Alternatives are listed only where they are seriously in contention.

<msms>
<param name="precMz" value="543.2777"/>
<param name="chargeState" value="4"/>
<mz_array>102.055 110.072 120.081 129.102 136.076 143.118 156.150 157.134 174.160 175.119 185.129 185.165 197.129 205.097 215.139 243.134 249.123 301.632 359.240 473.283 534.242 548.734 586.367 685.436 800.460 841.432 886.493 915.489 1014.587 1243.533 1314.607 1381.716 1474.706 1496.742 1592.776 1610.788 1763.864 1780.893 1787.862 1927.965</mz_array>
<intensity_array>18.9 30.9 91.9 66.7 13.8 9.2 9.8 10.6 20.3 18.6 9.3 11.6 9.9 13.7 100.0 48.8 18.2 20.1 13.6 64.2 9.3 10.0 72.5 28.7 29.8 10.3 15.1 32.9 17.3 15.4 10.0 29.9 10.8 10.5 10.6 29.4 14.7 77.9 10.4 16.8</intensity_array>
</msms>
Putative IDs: {"LEFGLNDHSNKDDVLNALR": "99%"}
Modifications: none
Chemical formula: C93H148N28O32
Monoisotopic mass: 2169.0814 Da
Mass error: +0.1 ppm
Share of listed intensity explained: 73%
Bonds covered: 12 of 18
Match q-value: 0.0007
Protein: Cochlin (coch.L, A0A1L8FAX6)
Protein positions: 415-433
Organism: Xenopus laevis
Interpreted peaks: {"y1": 175.119, "y3": 359.240, "y4": 473.283, "y5": 586.367, "y6": 685.436, "y7": 800.460, "y8": 915.489, "y12": 1381.716, "y13": 1496.742, "y14": 1610.788, "y16": 1780.893, "y17": 1927.965, "b2": 243.134, "y14-H2O": 1592.776, "y16-NH3": 1763.864, "a2": 215.139, "int. AL-CO": 157.134, "int. AL": 185.129, "int. FG": 205.097, "imm. E": 102.055, "imm. H": 110.072, "imm. F": 120.081}

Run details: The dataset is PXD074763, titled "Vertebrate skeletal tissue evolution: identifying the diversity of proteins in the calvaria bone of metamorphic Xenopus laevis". Organism(s): Xenopus laevis. The sample: material: calvaria bone (frontoparietal); time: stage NF60 (metamorphic tadpole). The proteins were cleaved with trypsin. Spectrometer: Q Exactive HF-X. Note that fragments of known charge are reported as if singly charged.